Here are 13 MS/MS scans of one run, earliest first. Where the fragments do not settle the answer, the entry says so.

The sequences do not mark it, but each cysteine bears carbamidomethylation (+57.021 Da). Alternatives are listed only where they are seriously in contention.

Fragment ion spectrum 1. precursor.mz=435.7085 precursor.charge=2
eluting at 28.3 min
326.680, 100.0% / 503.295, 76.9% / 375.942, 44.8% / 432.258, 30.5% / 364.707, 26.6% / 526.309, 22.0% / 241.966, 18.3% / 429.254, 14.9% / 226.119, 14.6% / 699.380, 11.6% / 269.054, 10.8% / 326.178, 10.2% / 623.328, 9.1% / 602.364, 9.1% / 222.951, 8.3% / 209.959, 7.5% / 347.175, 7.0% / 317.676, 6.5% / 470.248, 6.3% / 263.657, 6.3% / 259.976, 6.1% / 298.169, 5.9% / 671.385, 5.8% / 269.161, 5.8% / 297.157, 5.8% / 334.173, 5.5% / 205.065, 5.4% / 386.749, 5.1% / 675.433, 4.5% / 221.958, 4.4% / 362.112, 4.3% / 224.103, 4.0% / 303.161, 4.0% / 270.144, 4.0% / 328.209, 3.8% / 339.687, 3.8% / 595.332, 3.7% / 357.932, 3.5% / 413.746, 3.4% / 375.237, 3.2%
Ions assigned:
y3 375.237
y4 432.258
y5 503.295
y6 602.364
b2 269.054
y7-H3PO4 671.385
b3-H3PO4 270.144
First choice: TS[Phospho]VAGTVR
Reliability: favoured
Alternative assignments: T[Phospho]SVAGTVR - outside chance
The doubt is over which residue is modified.

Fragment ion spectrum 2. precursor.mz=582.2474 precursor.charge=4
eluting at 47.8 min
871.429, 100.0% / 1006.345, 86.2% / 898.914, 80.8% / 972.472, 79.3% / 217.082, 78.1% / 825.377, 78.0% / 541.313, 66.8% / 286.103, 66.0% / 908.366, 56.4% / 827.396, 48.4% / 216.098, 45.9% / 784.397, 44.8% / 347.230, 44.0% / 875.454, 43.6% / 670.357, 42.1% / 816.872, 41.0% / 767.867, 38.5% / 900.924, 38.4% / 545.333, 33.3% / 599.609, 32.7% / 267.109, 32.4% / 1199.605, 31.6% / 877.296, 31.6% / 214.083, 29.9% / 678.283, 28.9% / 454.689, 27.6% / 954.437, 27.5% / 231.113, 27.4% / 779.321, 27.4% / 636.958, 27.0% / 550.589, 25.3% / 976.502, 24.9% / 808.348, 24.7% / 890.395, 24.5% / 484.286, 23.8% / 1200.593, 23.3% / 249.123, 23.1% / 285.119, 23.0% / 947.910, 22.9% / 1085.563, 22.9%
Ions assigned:
y3 347.230
y4 484.286
y5 541.313
y6 670.357
y7 784.397
y8 871.429
y9 972.472
y10 1085.563
y11 1199.605
y16 2+ 947.910
b3 216.098
y14-H3PO4 2+ 767.867
y14-NH3 2+ 808.348
y15-H3PO4 2+ 825.377
y16-H3PO4 2+ 898.914
b4-H2O 285.119
int SE 217.082
int EH 267.109
First choice: AGSSEFDS[Phospho]EHNLTSNEGHSLK
Reliability: secure

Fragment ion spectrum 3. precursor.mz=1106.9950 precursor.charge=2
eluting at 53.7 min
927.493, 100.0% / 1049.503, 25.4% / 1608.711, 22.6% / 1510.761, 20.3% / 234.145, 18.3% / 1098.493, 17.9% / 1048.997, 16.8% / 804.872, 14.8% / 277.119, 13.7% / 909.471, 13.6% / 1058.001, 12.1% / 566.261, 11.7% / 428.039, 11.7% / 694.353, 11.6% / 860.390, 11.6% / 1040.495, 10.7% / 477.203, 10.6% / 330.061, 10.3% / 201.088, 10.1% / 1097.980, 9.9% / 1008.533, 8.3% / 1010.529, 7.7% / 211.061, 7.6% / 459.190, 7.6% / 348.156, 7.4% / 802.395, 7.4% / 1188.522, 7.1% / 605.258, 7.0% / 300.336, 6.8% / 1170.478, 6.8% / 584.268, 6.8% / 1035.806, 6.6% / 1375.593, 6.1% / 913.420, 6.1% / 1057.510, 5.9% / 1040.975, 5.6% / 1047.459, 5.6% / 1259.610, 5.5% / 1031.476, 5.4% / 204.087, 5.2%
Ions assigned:
y2 234.145
y8 927.493
y14 1608.711
y14 2+ 804.872
b2 201.088
b3 348.156
b4 477.203
b5 605.258
y8-H2O 909.471
y9-H3PO4 1010.529
y14-H3PO4 1510.761
y15-NH3 2+ 860.390
b4-H2O 459.190
b8-H2O 913.420
b11-H3PO4 1188.522
precursor-H3PO4 2+ 1058.001
precursor-H2O 2+ 1097.980
precursor-NH3 2+ 1098.493
int FE 277.119
int PPRDLD 694.353
First choice: EAFEQPQTSST[Phospho]PPRDLDSK
Reliability: favoured

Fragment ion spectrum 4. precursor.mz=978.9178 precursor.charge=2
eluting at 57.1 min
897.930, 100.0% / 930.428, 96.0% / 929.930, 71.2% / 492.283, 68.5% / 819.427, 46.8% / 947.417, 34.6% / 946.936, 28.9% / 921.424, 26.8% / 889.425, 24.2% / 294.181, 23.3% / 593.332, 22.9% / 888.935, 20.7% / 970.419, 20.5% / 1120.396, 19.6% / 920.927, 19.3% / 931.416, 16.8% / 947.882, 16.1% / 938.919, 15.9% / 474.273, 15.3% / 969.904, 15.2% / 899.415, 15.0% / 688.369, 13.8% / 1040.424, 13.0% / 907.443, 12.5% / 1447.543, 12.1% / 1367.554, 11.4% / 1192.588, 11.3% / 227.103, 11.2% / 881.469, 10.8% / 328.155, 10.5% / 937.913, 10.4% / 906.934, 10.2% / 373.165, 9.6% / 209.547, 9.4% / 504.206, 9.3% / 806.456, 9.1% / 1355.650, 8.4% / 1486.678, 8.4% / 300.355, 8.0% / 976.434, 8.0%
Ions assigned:
y2 294.181
y4 492.283
y5 593.332
y7 819.427
y11 1192.588
y12 1355.650
y4-H2O 474.273
b3-H3PO4 373.165
b4-H3PO4 504.206
b9-H3PO4 1040.424
b9-H2O 1120.396
b12-H2O 1447.543
precursor-H3PO4 2+ 929.930
precursor-H2O 2+ 969.904
int PE 227.103
precursor-H3PO4 2+ isotope 930.428
First choice: RM[Oxidation]S[Phospho]MYSQGTPETPTFK
Reliability: probable

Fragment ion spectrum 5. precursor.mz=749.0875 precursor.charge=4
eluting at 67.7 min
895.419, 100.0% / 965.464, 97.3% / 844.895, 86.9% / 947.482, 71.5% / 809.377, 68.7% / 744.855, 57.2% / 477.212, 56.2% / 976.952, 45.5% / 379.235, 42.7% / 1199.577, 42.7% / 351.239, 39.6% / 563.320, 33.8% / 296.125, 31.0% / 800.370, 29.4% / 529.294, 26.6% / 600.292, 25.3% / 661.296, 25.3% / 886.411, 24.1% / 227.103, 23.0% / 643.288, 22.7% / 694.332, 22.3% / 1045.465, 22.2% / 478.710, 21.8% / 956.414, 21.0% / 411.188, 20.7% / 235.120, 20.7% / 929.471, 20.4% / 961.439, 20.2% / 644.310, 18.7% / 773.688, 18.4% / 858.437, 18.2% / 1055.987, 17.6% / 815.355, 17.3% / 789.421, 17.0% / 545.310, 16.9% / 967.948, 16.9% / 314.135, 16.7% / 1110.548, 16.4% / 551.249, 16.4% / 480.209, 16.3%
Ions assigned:
y9 961.439
b4 477.212
b6 661.296
b10 1045.465
b4-H3PO4 379.235
b6-H3PO4 563.320
b6-H2O 643.288
b8-H3PO4 789.421
b9-H2O 956.414
b10-H3PO4 947.482
b11-H3PO4 1110.548
b19-H3PO4 2+ 967.948
int SPE-H2O 296.125
int SPE 314.135
int PSPE 411.188
First choice: IS[Phospho]PVPSPESAYTAETTSPHPSHDGSSFK
Reliability: uncertain

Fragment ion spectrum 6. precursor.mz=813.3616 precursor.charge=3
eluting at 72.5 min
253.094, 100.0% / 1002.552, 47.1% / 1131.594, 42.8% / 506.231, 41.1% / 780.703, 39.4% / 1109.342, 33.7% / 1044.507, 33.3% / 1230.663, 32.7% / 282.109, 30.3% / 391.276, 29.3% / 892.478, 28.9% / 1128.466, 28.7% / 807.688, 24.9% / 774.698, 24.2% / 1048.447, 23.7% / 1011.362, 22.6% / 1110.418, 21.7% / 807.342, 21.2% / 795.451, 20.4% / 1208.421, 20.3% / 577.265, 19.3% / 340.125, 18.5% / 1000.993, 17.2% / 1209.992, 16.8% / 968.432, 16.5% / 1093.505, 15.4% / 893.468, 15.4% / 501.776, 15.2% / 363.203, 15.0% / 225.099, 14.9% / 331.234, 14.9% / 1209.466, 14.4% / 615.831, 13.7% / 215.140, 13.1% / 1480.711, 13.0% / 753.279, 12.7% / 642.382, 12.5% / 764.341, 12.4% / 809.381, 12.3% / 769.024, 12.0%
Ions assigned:
y3 331.234
y9 1002.552
y9 2+ 501.776
y10 1131.594
y11 1230.663
y11 2+ 615.831
y19 2+ 1093.505
b2 253.094
b3 340.125
b9 1109.342
b10 1208.421
y18-H3PO4 2+ 1000.993
y19-H3PO4 2+ 1044.507
b7-H3PO4 753.279
b9-H3PO4 1011.362
b10-H3PO4 1110.418
a2 225.099
precursor-H3PO4 3+ 780.703
precursor-H2O 3+ 807.342
precursor-NH3 3+ 807.688
First choice: DHSSQS[Phospho]EEEVVEGEKEVEALK
Reliability: uncertain
Alternative assignments: DHSS[Phospho]QSEEEVVEGEKEVEALK - outside chance
The doubt is over which residue is modified.

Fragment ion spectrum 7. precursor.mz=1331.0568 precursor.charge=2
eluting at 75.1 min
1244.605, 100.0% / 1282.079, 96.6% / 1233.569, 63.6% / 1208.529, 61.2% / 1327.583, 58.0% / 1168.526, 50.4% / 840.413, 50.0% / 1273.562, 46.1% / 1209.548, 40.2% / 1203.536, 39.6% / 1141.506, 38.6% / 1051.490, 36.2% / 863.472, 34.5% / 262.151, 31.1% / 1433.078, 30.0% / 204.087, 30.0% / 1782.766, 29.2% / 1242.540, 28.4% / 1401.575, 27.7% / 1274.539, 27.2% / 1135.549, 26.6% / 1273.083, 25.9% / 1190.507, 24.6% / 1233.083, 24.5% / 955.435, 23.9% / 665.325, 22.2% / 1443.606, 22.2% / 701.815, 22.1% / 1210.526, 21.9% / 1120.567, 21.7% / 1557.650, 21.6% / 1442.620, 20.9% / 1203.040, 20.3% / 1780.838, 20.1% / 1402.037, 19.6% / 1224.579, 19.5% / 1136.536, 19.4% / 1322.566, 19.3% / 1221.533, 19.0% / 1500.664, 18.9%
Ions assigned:
y2 262.151
y11 1244.605
y19 2+ 1051.490
y21 2+ 1135.549
y22-NH3 2+ 1210.526
precursor-H3PO4 2+ 1282.079
First choice: S[Phospho]GS[Phospho]PAPETTNESVPFAQHSSLDSR
Reliability: uncertain

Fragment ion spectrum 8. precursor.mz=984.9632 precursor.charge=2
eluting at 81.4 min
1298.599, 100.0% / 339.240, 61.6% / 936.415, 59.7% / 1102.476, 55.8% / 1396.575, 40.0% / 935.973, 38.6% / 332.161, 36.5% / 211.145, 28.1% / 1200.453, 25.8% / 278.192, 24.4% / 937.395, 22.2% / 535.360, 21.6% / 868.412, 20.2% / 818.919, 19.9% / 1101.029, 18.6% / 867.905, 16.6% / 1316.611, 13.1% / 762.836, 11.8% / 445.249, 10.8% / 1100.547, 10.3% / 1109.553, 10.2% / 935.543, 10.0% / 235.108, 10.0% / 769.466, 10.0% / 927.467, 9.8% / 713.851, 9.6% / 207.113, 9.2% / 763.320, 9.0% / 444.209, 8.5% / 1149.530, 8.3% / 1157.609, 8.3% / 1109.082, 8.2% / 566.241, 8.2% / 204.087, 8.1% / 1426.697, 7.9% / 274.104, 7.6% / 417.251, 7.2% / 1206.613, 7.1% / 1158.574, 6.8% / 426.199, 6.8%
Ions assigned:
y5 566.241
y8 936.415
y10 1200.453
y12 1396.575
y13 2+ 762.836
y15 2+ 867.905
b2 235.108
b3 332.161
b4 445.249
b7 769.466
y10-H3PO4 1102.476
y12-H3PO4 1298.599
y13-H3PO4 1426.697
y13-H3PO4 2+ 713.851
y15-H3PO4 2+ 818.919
b9-H3PO4 935.543
a2 207.113
a4 417.251
precursor-H3PO4 2+ 935.973
int PI 211.145
int PIK 339.240
int PIKPV 535.360
y15 2+ isotope 868.412
First choice: SFPIKPVPS[Phospho]PSWSGSCR
Reliability: probable

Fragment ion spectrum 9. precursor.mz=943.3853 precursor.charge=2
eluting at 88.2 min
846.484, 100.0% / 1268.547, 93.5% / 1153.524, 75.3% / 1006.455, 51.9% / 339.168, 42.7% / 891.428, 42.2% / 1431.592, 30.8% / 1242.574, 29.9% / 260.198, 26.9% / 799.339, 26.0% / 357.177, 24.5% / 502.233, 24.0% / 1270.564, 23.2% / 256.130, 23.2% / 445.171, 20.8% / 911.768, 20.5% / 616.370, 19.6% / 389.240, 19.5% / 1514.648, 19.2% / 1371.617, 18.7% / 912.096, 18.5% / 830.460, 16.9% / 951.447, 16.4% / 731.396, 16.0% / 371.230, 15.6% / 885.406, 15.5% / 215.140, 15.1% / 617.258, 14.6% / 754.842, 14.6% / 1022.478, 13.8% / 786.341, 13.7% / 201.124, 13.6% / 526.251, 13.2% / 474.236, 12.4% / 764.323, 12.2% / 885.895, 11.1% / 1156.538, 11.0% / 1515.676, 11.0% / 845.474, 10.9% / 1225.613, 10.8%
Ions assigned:
y2 260.198
y3 389.240
y5 616.370
y6 731.396
y7 891.428
y8 1006.455
y9 1153.524
y10 1268.547
y3-H2O 371.230
y12-H2O 1514.648
b3-H3PO4 256.130
b4-H3PO4 357.177
First choice: AT[Phospho]TTYDFDCDNLELK
Reliability: uncertain
Alternative assignments: ATTT[Phospho]YDFDCDNLELK - outside chance; ATT[Phospho]TYDFDCDNLELK - outside chance
The doubt is over which residue is modified.

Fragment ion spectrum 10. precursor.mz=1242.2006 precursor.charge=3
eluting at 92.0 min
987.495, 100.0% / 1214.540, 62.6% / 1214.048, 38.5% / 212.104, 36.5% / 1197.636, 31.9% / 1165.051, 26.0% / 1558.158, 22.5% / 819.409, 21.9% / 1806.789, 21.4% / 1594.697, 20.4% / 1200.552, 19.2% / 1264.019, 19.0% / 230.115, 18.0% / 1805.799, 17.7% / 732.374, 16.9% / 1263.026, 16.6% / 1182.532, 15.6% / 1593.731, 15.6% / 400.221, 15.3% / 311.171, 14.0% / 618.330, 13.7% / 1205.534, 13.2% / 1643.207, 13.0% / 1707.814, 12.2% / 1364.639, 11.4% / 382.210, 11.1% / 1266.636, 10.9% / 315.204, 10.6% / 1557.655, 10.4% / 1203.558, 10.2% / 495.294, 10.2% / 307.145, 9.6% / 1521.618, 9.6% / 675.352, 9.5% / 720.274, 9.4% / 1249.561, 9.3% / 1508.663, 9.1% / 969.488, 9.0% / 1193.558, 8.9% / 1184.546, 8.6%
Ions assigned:
y2 307.145
y5 618.330
y6 675.352
y7 732.374
y8 819.409
y10 987.495
y12 1197.636
y13 1364.639
y18 1805.799
y24 2+ 1263.026
b3 230.115
b5 400.221
b13 1200.552
y10-H2O 969.488
y18-H3PO4 1707.814
y24-H3PO4 2+ 1214.048
y25-H3PO4 2+ 1249.561
y31-H3PO4 2+ 1557.655
b3-H2O 212.104
b5-H2O 382.210
b6-H2O 495.294
b13-H2O 1182.532
b26-H3PO4 2+ 1264.019
int PPS[Phospho]RSD 720.274
y24-H3PO4 2+ isotope 1214.540
y31-H3PO4 2+ isotope 1558.158
y18 isotope 1806.789
First choice: ASALGLGDGEEEAPPS[Phospho]RSDPDGGDS[Phospho]PLPASGGPLTCK
Reliability: uncertain
Alternative assignments: ASALGLGDGEEEAPPSRS[Phospho]DPDGGDS[Phospho]PLPASGGPLTCK - uncertain
The doubt is over which residue is modified.

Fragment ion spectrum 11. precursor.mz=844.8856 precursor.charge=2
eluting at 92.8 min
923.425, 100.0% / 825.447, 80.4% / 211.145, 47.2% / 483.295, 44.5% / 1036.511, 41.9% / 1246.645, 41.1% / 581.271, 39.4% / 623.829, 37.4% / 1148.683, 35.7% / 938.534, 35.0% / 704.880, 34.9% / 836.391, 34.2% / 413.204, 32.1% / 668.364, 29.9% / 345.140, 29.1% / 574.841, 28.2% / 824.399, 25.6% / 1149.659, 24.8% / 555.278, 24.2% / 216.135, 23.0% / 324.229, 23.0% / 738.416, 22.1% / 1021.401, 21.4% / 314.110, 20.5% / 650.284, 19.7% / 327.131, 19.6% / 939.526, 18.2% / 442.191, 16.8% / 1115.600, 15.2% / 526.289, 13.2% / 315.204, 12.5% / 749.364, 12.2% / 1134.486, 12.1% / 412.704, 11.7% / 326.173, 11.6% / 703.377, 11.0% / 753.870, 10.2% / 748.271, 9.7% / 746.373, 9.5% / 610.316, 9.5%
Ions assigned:
y2 314.110
y5 581.271
y6 748.271
y9 1021.401
y10 1134.486
b4 345.140
b5 442.191
b6 555.278
b7 668.364
y2-H3PO4 216.135
y3-H3PO4 315.204
y5-H3PO4 483.295
y6-H3PO4 650.284
y7-H3PO4 749.364
y8-H3PO4 836.391
y9-H3PO4 923.425
y10-H3PO4 1036.511
y12-H3PO4 1246.645
y12-H3PO4 2+ 623.829
b4-H2O 327.131
int PL 211.145
int PLL 324.229
int DPL 326.173
int SDPL 413.204
First choice: AASDPLLSSVS[Phospho]PAVS[Phospho]K
Reliability: secure

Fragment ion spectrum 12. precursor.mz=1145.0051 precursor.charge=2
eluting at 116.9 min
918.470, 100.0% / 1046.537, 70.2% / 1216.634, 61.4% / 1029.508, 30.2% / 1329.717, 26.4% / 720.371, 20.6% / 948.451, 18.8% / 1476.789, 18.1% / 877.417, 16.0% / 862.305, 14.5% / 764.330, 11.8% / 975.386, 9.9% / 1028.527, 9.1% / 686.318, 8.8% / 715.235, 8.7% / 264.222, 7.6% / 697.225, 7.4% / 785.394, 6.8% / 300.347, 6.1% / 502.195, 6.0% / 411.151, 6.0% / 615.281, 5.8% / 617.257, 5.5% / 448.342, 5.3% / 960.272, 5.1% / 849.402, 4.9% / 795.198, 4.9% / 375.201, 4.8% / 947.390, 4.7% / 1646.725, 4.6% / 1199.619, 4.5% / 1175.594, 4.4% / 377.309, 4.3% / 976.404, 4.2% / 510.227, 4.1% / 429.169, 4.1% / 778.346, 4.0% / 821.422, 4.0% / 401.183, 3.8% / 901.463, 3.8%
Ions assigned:
y3 375.201
y6 720.371
y7 821.422
y8 918.470
y9 1046.537
y11 1216.634
y12 1329.717
y13 1476.789
b7 960.272
y9-H2O 1028.527
y9-NH3 1029.508
y11-NH3 1199.619
b6-H3PO4 715.235
b6-H2O 795.198
b7-H3PO4 862.305
b8-H3PO4 975.386
First choice: VYS[Phospho]S[Phospho]SEFLAVQPTPTFAER
Reliability: outside chance
Alternative assignments: VYSS[Phospho]S[Phospho]EFLAVQPTPTFAER - outside chance; VYS[Phospho]SS[Phospho]EFLAVQPTPTFAER - outside chance; VY[Phospho]SS[Phospho]SEFLAVQPTPTFAER - outside chance
The doubt is over which residue is modified.

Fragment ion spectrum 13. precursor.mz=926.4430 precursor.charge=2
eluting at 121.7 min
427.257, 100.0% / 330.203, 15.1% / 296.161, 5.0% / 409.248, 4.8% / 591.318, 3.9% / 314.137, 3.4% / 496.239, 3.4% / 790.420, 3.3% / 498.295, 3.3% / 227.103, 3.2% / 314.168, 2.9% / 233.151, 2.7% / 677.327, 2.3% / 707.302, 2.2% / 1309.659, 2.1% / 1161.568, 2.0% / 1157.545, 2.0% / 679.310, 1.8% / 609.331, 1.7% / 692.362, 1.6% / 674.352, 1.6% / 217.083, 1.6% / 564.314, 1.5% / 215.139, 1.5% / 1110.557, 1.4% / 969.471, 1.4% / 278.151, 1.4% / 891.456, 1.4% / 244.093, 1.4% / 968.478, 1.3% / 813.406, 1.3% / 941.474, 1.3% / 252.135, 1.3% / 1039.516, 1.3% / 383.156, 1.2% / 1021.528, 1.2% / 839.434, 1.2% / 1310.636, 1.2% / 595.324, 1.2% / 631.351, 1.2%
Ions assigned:
y2 233.151
y3 330.203
y4 427.257
y5 498.295
y2-H2O 215.139
y4-H2O 409.248
int ES 217.083
int PE 227.103
int PPT-H2O 278.151
int PPT 296.161
int PES 314.137
First choice: GAAPESSLIT[Phospho]FEAAPPTL
Reliability: outside chance
Alternative assignments: GAAPESS[Phospho]LITFEAAPPTL - outside chance; GAAPES[Phospho]SLITFEAAPPTL - outside chance
The doubt is over which residue is modified.

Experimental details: The sample was obtained from Homo sapiens. The sample: strain: Jurkat (CD22BBz CAR clone) co-incubated with NALM6; material: cells; time: 15 min co-incubation; extract: phosphopeptides (TiO2 and Fe-NTA enrichment); fraction: high pH fraction 11. Protease used: trypsin. MS/MS on Q Exactive HF-X, fragmentation by HCD.